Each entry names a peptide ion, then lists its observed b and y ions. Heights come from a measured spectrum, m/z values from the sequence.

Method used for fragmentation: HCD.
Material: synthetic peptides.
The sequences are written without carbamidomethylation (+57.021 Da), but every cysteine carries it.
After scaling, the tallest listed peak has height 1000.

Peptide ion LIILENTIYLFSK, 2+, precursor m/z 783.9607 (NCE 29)
* 147.113|36 y1
* 227.175|1000 b2
* 234.145|142 y2
* 340.259|387 b3
* 381.213|167 y3
* 453.344|51 b4
* 494.297|116 y4
* 557.793|11 y9++
* 582.386|26 b5
* 614.335|23 y10++
* 657.361|236 y5
* 670.877|51 y11++
* 770.445|111 y6
* 797.477|10 b7
* 871.492|94 y7
* 985.535|315 y8
* 1114.578|567 y9
* 1227.662|569 y10
* 1340.746|447 y11
* 1453.830|11 y12

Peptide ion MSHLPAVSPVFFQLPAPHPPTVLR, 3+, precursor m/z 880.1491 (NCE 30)
* 175.119|85 y1
* 235.115|31 b4++
* 356.139|861 b3
* 458.772|32 y8++
* 469.223|364 b4
* 542.817|106 y10++
* 585.372|27 y5
* 682.425|382 y6
* 736.381|46 b7
* 810.456|28 y14++
* 823.413|29 b8
* 908.517|118 y16++
* 916.536|143 y8
* 952.033|88 y17++
* 1019.534|35 b10
* 1084.626|767 y10
* 1085.612|1000 y20++
* 1197.710|87 y11
* 1325.769|39 y12

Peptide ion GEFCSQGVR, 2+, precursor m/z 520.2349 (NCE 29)
* 175.119|145 y1
* 187.071|373 b2
* 274.187|33 y2
* 331.209|245 y3
* 334.140|121 b3
* 353.669|140 y6++
* 427.203|557 y7++
* 459.267|166 y4
* 494.170|26 b4
* 546.299|1000 y5
* 581.202|6 b5
* 706.330|933 y6
* 853.398|754 y7
* 865.351|3 b8

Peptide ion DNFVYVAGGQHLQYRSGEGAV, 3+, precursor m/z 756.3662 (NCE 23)
* 118.086|23 y1
* 230.077|285 b2
* 377.146|332 b3
* 476.214|149 b4
* 608.807|10 y11++
* 639.277|52 b5
* 701.347|24 y13++
* 729.858|299 y14++
* 738.346|72 b6
* 765.376|388 y15++
* 809.383|13 b7
* 814.911|354 y16++
* 838.405|43 y8
* 896.442|1000 y17++
* 945.977|365 y18++
* 946.956|63 b17++
* 966.464|24 y9
* 1011.477|22 b18++
* 1019.511|108 y19++
* 1075.506|30 b20++
* 1079.548|16 y10
* 1216.607|15 y11